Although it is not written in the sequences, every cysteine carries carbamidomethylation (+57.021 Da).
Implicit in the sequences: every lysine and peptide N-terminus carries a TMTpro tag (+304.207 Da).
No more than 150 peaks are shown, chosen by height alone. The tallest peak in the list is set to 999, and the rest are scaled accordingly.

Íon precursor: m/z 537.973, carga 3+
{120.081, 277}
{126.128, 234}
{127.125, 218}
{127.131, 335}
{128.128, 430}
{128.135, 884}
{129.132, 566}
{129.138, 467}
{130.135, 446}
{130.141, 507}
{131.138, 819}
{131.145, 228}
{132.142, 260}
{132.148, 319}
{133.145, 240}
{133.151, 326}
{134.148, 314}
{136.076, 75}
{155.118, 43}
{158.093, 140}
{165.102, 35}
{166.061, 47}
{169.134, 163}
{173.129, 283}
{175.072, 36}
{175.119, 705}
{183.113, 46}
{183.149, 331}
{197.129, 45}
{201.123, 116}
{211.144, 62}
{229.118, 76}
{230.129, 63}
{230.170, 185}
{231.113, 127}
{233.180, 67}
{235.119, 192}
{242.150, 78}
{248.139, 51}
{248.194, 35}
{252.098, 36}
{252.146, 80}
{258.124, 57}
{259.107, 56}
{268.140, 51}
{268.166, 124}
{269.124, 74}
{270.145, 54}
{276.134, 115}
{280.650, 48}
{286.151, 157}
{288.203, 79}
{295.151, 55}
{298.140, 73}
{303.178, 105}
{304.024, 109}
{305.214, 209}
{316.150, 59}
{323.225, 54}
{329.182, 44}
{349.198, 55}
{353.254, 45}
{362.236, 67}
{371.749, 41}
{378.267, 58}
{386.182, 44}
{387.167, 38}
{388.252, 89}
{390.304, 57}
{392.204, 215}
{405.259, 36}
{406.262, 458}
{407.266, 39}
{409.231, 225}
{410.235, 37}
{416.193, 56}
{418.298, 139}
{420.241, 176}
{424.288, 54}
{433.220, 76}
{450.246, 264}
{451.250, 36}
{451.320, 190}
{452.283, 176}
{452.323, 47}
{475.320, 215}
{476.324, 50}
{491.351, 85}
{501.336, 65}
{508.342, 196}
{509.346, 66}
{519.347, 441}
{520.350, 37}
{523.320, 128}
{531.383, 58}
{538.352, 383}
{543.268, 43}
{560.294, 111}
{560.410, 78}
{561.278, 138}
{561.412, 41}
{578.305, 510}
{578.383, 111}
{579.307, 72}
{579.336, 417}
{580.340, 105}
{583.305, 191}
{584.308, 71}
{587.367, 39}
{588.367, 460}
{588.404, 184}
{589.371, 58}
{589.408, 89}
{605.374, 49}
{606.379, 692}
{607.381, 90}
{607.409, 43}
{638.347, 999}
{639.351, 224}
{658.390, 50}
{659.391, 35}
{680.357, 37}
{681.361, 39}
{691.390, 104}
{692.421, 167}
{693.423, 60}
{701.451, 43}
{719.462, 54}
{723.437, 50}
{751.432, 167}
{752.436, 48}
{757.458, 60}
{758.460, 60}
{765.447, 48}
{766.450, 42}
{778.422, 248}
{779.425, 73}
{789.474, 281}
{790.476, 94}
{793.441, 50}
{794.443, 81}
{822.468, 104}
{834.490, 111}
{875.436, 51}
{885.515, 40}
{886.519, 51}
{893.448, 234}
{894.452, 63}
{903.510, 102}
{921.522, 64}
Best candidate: TLSIDSIQFQR (confident)
Modifications: only the fixed ones
Molecular formula: C65[13C]7H119N17[15N]2O22
Monoisotopic mass: 1610.8953 Da
Cleavages seen: 10 of 10
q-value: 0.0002
Protein's organism: Rattus norvegicus
Neutral mass: 1610.897 Da
Assigned peaks:
| m/z | ion |
|---|---|
| 175.119 | y1 |
| 303.178 | y2 |
| 450.246 | y3 |
| 578.305 | y4 |
| 691.390 | y5 |
| 778.422 | y6 |
| 893.448 | y7 |
| 406.262 | b1 |
| 519.347 | b2 |
| 606.379 | b3 |
| 719.462 | b4 |
| 834.490 | b5 |
| 921.522 | b6 |
| 158.093 | y1-NH3 |
| 286.151 | y2-NH3 |
| 433.220 | y3-NH3 |
| 560.294 | y4-H2O |
| 561.278 | y4-NH3 |
| 875.436 | y7-H2O |
| 501.336 | b2-H2O |
| 588.367 | b3-H2O |
| 701.451 | b4-H2O |
| 903.510 | b6-H2O |
| 378.267 | a1 |
| 491.351 | a2 |
| 578.383 | a3 |
| 298.140 | internal SID-H2O |
| 316.150 | internal SID |
| 329.182 | internal SIQ |
| 120.081 | F immonium |
| 305.214 | whole tag |
| 126.128 | tag reporter |
| 127.125 | tag reporter |
| 127.131 | tag reporter |
| 128.128 | tag reporter |
| 128.135 | tag reporter |
| 129.132 | tag reporter |
| 129.138 | tag reporter |
| 130.135 | tag reporter |
| 130.141 | tag reporter |
| 131.138 | tag reporter |
| 131.145 | tag reporter |
| 132.142 | tag reporter |
| 132.148 | tag reporter |
| 133.145 | tag reporter |
| 133.151 | tag reporter |
| 134.148 | tag reporter |
| 407.266 | b1 13C |
| 451.250 | y3 13C |
| 520.350 | b2 13C |
| 579.307 | y4 13C |
| 589.371 | b3-H2O 13C |
| 607.381 | b3 13C |
| 779.425 | y6 13C |
| 894.452 | y7 13C |

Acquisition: Derived from Rattus norvegicus. Sample details: strain: Wistar (RjHan:WI), male; material: liver; fraction: 2. Protease used: trypsin. The fragmentation method was HCD, and the measurements were made on Q Exactive HF.